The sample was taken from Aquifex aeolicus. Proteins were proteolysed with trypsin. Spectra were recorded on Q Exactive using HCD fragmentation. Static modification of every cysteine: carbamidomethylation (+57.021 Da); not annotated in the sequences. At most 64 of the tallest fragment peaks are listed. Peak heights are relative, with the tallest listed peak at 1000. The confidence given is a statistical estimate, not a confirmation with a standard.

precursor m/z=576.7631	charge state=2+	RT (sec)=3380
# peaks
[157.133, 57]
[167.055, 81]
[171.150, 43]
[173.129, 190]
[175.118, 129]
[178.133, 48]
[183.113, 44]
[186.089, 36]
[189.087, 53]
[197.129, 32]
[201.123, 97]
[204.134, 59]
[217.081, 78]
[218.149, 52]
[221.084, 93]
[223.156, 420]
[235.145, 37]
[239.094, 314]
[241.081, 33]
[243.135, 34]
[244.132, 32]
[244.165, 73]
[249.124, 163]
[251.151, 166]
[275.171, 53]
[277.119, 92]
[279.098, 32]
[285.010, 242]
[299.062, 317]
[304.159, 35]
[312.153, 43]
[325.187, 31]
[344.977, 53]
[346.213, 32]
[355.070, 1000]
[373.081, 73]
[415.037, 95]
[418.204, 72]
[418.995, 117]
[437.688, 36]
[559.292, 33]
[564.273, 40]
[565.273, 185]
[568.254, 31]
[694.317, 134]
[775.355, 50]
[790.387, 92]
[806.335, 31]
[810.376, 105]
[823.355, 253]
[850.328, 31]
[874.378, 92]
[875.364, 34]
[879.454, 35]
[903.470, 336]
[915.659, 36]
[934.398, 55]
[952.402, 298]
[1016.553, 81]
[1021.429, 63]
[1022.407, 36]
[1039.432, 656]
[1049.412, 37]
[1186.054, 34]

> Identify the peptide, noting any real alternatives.
ISEEEFNER
Confidence: 99%
Could also be: none found

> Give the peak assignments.
a2 173.13 | y1 175.12 | b2-H2O 183.11 | b2 201.12 | y2 304.16 | b3-H2O 312.15 | y3 418.20 | y4 565.27 | prec-NH3++ 568.25 | y5 694.32 | y6-NH3 806.34 | y6 823.36 | y7-H2O 934.40 | y7 952.40 | y8-H2O 1021.43 | y8-NH3 1022.41 | y8 1039.43